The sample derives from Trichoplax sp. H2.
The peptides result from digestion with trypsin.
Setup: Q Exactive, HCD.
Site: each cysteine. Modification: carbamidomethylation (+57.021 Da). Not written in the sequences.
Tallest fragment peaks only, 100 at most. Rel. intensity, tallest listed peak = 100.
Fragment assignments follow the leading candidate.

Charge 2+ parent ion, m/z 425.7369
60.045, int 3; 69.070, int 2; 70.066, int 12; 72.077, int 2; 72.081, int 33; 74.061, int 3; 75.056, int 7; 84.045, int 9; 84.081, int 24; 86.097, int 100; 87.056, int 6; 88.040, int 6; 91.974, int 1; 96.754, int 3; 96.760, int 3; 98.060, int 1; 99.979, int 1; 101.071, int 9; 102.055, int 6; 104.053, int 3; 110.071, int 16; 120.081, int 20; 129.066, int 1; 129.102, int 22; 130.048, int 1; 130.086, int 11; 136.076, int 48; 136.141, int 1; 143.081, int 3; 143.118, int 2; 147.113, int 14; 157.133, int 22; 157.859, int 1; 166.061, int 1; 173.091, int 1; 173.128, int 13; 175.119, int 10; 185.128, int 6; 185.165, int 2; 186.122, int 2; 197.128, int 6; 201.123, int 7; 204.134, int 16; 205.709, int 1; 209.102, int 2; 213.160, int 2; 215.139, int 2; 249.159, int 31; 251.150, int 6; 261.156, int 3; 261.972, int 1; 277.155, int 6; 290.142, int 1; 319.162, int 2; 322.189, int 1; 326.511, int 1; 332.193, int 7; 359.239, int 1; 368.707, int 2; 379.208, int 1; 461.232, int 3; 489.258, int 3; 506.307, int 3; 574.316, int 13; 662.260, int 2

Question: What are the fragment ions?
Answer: 147.113 y1 +K; 204.134 y2 +G; 261.156 y3 +G; 332.193 y4 +A; 461.232 y5 +E; 574.316 y6 +L; 277.155 b2 +YI; 129.102 y1-18; 130.086 y1-17; 186.122 y2-18; 249.159 a2; 101.071 internal AG-28; 129.066 internal AG; 84.045 imm E-18; 84.081 imm K-17; 86.097 imm L/I; 102.055 imm E; 136.076 imm Y

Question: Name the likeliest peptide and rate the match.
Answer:
1. YILEAGGK (prob. 99%)

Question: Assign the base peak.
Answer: m/z 86.097, ion imm L/I, the immonium ion of leucine or isoleucine.

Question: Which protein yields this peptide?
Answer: UDP-N-acetylglucosamine diphosphorylase (TRIADDRAFT_20208, B3RKP9, Trichoplax adhaerens), residues 432 to 439.

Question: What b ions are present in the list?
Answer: b2.